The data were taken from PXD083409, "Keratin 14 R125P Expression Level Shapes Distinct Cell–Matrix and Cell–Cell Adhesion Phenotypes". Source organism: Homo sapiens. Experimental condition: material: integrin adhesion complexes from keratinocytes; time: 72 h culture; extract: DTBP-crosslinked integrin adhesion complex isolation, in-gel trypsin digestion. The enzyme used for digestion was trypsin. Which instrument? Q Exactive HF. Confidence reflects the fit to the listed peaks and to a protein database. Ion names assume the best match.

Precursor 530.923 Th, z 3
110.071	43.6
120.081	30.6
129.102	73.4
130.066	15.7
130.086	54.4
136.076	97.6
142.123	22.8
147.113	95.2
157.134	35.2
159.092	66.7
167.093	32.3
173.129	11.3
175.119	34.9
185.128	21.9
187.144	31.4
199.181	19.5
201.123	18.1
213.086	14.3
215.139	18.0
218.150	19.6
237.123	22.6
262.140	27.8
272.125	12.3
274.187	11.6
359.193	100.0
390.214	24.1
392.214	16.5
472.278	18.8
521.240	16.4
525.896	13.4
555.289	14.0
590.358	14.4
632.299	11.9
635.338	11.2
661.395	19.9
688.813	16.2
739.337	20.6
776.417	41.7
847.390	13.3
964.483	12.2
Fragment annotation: 147.11 [y1] | 390.21 [y3] | 847.39 [y7] | 521.24 [y8++] | 688.81 [y11++] | 739.34 [y12++] | 215.14 [b2] | 129.10 [y1-H2O] | 130.09 [y1-NH3] | 187.14 [a2] | 272.13 [internal VDG] | 110.07 [imm. H] | 120.08 [imm. F] | 159.09 [imm. W]
Sequence: ITSTFH[Carbamidomethyl]QDVDGWK - 0.75
Neutral mass: 1589.747 Da